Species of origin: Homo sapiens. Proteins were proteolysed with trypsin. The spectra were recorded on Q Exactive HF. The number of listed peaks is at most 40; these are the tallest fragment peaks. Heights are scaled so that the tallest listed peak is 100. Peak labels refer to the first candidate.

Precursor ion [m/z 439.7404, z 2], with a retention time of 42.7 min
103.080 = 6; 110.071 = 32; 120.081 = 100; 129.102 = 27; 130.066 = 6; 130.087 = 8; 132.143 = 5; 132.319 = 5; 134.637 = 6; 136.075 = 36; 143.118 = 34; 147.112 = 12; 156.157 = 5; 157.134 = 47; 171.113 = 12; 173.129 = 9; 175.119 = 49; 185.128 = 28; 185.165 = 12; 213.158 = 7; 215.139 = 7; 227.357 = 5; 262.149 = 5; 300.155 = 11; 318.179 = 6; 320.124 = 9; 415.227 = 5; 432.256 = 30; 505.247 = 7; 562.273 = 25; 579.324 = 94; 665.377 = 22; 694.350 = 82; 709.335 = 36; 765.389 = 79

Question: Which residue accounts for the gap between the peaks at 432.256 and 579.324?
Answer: The spacing comes out at 147.068. That corresponds to phenylalanine (F), residue mass 147.068.

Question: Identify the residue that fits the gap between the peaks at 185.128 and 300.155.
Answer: A gap of 115.027 fits aspartate (D), residue mass 115.027.

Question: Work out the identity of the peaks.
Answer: 120.08 imm. F, 143.12 internal-GL-CO, 157.13 a2, 171.11 internal-GL, 175.12 y1, 185.13 b2, 262.15 y2, 300.16 b3, 318.18 internal-FGL, 320.12 internal-DFG, 415.23 y4-NH3, 432.26 y4, 579.32 y5, 694.35 y6, 765.39 y7

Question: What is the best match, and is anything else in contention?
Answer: IADFGLSR
Confidence: 99%
Lower-ranked matches: none found

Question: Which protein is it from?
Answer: Angiopoietin-1 receptor (TEK, Q02763), residues 980 to 987 (shared; other genes: 2).

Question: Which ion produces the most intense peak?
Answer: At m/z 120.081 the ion is imm. F, which denotes the immonium ion of phenylalanine.

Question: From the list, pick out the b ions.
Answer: b2 and b3.

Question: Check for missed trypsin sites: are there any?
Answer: Missed sites: 0.